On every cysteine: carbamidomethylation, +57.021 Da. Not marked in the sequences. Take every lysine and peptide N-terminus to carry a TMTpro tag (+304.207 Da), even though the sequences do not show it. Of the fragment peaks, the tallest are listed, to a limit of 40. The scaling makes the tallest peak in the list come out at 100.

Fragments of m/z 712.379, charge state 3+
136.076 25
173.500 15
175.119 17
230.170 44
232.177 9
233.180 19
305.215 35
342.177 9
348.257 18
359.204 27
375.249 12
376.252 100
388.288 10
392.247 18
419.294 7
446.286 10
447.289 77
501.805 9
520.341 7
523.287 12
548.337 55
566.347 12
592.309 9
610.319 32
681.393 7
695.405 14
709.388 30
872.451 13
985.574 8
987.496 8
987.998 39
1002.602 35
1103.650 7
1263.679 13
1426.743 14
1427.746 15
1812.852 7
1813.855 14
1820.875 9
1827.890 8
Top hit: SMSVYCTPNKPSR, 99%
Backbone bonds with an ion: 9 of 12
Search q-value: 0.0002
Order not shown by the fragments: P8-K10, P11-S12
Assigned peaks:
305.22: whole tag
1002.60: y6
610.32: b3
709.39: b4
359.20: y3
136.08: imm Y
392.25: b1
175.12: y1
1427.75: y9 isotope
1426.74: y9
872.45: b5
1263.68: y8
523.29: b2
501.81: y6(2+)
342.18: y3-NH3
592.31: b3-H2O
985.57: y6-NH3
681.39: a4
1103.65: y7

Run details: The sample was sourced from Rattus norvegicus. The sample: material: whole brain. Proteins were proteolysed with trypsin. How were the spectra acquired? On Orbitrap Fusion, using HCD.